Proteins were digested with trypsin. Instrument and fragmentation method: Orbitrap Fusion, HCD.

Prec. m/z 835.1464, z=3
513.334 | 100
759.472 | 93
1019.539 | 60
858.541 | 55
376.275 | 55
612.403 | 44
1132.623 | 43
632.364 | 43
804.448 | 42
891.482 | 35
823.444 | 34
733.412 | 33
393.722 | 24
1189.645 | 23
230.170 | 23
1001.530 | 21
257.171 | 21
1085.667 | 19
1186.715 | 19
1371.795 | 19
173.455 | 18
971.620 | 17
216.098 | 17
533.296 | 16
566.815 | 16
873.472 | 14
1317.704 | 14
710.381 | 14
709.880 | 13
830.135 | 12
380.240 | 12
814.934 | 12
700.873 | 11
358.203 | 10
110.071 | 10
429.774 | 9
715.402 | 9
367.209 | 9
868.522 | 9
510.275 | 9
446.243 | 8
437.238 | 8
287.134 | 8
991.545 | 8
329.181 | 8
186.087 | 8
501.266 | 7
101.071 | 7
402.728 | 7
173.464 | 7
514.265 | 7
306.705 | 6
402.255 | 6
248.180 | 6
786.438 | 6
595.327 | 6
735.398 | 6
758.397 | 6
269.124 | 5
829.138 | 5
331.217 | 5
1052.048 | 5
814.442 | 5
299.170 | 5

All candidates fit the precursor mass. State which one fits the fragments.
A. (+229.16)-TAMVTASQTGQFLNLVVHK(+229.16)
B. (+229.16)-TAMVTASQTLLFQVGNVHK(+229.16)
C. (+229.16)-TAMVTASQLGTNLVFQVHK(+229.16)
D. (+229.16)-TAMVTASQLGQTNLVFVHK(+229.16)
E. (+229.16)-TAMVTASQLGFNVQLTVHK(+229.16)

D: (+229.16)-TAMVTASQLGQTNLVFVHK(+229.16). The b and y ions that match come to 13 for A, 13 for B, 16 for C, 24 for D and 16 for E.

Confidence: 0.99
Ion assignments:
y1	376.275
y2	513.334
y2++	257.171
y3	612.403
y3++	306.705
y4	759.472
y4++	380.240
y5	858.541
y5++	429.774
y6	971.620
y7	1085.667
y8	1186.715
y10	1371.795
b1	331.217
b2	402.255
b3	533.296
b4	632.364
b5	733.412
b6	804.448
b7	891.482
b8	1019.539
b9	1132.623
b10	1189.645
b11	1317.704
b5-H2O	715.402
b6-H2O	786.438
b7-H2O	873.472
b8-H2O	1001.530
a8	991.545
prec-H2O+++	829.138
internal GQ	186.087
internal SQ	216.098
internal ASQ-H2O	269.124
internal ASQ	287.134
internal QLG	299.170
internal SQL	329.181
imm. Q	101.071
imm. H	110.071
cleaved tag	230.170